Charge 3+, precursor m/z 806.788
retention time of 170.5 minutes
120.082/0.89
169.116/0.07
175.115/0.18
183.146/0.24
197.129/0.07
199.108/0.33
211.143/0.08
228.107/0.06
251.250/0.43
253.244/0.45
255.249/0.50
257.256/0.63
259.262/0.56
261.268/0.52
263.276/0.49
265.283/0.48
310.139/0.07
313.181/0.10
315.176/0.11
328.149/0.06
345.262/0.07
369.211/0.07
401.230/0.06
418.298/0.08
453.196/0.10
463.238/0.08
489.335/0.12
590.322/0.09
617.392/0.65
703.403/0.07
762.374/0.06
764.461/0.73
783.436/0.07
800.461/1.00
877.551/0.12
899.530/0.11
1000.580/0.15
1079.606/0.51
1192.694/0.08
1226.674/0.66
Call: [TMTpro]-IAQFLSDIPETVPLSTINR
Est. probability: 99%
Runners-up: none in contention
Modifications: a TMTpro tag on the N-terminus
Theoretical neutral mass: 2417.3491 Da
Order taken from the database: S6-D7, P9-E10, S15-R19
Annotated peaks: 590.322: y5; 703.403: y6; 800.461: y7; 899.530: y8; 1000.580: y9; 1226.674: y11; 418.298: b1; 489.335: b2; 617.392: b3; 764.461: b4; 877.551: b5; 1079.606: b7; 1192.694: b8; 783.436: y7-NH3; 197.129: int VP; 211.143: int IP; 310.139: int PET-H2O; 328.149: int PET; 120.082: F immonium

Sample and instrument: Source organism: Cricetulus griseus. The sample: run type: fraction series; strain: CHO-K1 GS; material: cells; extract: tryptic peptides, high pH reversed-phase fraction; fraction: fraction 3. Proteolytic enzyme: trypsin. Instrument = timsTOF Pro.